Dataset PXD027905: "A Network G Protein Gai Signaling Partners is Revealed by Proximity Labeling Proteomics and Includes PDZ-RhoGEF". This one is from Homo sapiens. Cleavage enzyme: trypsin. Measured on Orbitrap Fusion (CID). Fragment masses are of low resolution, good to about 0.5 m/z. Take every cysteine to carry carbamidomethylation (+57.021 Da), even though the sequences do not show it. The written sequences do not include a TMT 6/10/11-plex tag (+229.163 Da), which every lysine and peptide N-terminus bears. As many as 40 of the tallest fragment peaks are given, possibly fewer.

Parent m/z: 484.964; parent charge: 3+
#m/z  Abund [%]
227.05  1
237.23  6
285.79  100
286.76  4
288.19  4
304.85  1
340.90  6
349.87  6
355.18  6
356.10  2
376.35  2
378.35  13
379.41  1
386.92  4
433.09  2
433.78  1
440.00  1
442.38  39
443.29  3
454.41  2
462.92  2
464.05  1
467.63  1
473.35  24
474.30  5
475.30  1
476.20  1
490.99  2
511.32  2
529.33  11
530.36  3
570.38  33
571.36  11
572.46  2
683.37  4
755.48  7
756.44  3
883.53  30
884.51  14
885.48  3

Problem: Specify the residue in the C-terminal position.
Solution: Lysine, K.

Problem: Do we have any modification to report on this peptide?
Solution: No modification to report.

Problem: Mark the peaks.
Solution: 473.35 y2 +PK, 237.23 y2++, 570.38 y3 +P, 285.79 y3++, 349.87 y4++ +Q, 529.33 b3 +LVS, 755.48 b5 +PE, 378.35 b5++, 883.53 b6 +Q, 490.99 b7++ +P, 511.32 b3-H2O, 442.38 b2 or b6++, 474.30 y2 isotope, 571.36 y3 isotope, 756.44 b5 isotope, 884.51 b6 isotope

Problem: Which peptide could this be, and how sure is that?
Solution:
  LVSPEQPPK (0.99)

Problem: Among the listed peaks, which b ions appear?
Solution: b3, b5, b6 and b7.

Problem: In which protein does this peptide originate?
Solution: Band 4.1-like protein 2 (EPB41L2, O43491), residues 497 to 505.